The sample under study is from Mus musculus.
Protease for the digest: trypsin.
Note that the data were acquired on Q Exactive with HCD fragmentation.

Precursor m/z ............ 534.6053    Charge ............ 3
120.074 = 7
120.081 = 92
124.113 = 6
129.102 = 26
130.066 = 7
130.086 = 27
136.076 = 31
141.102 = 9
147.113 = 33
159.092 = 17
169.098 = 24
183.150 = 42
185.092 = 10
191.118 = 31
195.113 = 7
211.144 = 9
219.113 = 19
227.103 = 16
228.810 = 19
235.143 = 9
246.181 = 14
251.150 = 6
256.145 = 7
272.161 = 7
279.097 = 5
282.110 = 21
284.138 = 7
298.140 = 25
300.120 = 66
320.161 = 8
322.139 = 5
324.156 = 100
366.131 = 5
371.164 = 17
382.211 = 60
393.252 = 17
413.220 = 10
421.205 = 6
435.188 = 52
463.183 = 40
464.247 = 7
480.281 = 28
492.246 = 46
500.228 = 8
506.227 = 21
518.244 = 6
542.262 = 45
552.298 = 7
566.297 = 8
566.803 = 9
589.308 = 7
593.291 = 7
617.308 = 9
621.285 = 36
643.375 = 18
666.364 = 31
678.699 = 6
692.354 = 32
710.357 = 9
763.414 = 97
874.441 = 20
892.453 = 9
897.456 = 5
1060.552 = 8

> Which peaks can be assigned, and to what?
  120.081 imm(F)
  129.102 y1-H2O+
  130.086 y1-NH3+
  141.102 internal-AP-CO
  147.113 y1+
  159.092 imm(W)
  169.098 internal-AP
  191.118 a2+
  195.113 internal-PP
  219.113 b2+
  227.103 internal-PE
  246.181 y2+
  256.145 internal-PW-CO
  284.138 internal-PW
  298.140 internal-EPA
  324.156 internal-PPE
  382.211 y6++
  393.252 y3+
  413.220 b4+
  480.281 y4+
  492.246 internal-PPEPA
  518.244 internal-PWSF
  542.262 b5+
  617.308 internal-PWSFV
  621.285 internal-PPEPAE
  666.364 y5+
  692.354 y12++
  710.357 b7+
  763.414 y6+
  874.441 y7-H2O+
  892.453 y7+
  1060.552 y9+

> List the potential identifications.
1. FAPPEPAEPWSFVK	confident

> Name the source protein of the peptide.
Liver carboxylesterase 1 (Ces1, Q8VCC2), residues 65 to 78 (other genes whose proteins hold it: 1).

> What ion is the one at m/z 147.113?
Identity of m/z 147.113: y1+ - the last residue (K), charge 1+.

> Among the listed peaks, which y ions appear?
y1, y2, y3, y4, y5, y6, y7, y9 and y12.